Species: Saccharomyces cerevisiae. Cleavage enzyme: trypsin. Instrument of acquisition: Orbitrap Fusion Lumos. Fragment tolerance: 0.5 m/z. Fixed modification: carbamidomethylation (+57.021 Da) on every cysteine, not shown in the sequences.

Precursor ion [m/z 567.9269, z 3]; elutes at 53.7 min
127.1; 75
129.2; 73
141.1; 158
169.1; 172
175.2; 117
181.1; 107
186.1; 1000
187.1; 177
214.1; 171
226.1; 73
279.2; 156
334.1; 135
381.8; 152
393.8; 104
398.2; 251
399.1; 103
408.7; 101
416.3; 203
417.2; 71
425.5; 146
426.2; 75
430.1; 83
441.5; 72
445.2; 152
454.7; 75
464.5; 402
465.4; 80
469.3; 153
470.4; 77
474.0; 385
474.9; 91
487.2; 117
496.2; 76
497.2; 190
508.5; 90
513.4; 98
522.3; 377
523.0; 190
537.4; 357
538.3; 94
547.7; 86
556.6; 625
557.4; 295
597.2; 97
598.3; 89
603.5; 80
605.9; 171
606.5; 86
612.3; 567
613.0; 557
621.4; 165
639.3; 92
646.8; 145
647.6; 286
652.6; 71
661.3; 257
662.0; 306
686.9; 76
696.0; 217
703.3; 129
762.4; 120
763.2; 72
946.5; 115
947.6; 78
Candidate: NVPT[Phospho]PSPS[Phospho]PKPQHR
Conf.: 0.50
Close rivals: NVPT[Phospho]PS[Phospho]PSPKPQHR [0.45]
Species: Saccharomyces cerevisiae
Labelled peaks (top candidate): {"175.2": "y1+", "537.4": "y4+", "762.4": "y6+", "381.8": "y6++", "605.9": "y10++", "214.1": "b2+", "416.3": "y7-H3PO4++", "508.5": "y9-H3PO4++", "646.8": "b12-H3PO4++", "686.9": "b12-H2O++", "186.1": "a2+", "696.0": "b12++ or y12-H3PO4++", "538.3": "y4+ 13C", "763.2": "y6+ 13C"}